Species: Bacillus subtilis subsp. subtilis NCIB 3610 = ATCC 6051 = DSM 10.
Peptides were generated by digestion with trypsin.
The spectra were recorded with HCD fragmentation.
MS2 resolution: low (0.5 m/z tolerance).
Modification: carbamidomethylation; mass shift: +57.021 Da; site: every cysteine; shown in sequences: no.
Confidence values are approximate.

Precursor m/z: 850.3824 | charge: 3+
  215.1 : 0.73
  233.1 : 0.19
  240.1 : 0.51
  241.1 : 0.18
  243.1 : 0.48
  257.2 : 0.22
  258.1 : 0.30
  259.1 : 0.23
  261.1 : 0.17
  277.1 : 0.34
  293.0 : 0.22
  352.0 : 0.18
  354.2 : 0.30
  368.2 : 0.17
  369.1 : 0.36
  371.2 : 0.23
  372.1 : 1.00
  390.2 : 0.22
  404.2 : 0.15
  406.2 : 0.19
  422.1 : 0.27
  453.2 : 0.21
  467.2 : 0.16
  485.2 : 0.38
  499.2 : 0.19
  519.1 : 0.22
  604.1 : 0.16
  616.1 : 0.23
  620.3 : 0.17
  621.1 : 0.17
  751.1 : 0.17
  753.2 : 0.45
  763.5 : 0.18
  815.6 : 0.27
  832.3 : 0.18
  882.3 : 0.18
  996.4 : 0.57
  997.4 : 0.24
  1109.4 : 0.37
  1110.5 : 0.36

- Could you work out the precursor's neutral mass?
  2548.125 Da, calculated as (m/z − 1.00728) × 3.

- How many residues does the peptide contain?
  19 residues.

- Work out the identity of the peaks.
  * 453.2 = y3
* 616.1 = y4
* 753.2 = y5
* 882.3 = y6
* 996.4 = y7
* 1109.4 = y8
* 751.1 = y11++
* 815.6 = y12++
* 243.1 = b2
* 371.2 = b3
* 499.2 = b4
* 354.2 = b3-NH3
* 215.1 = a2
* 997.4 = y7 M+1

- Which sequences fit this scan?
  {"LEQQEYEEFLMLNEHYYDR": 0.99}

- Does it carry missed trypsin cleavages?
  No.

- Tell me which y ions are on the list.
  y3, y4, y5, y6, y7, y8, y11 and y12.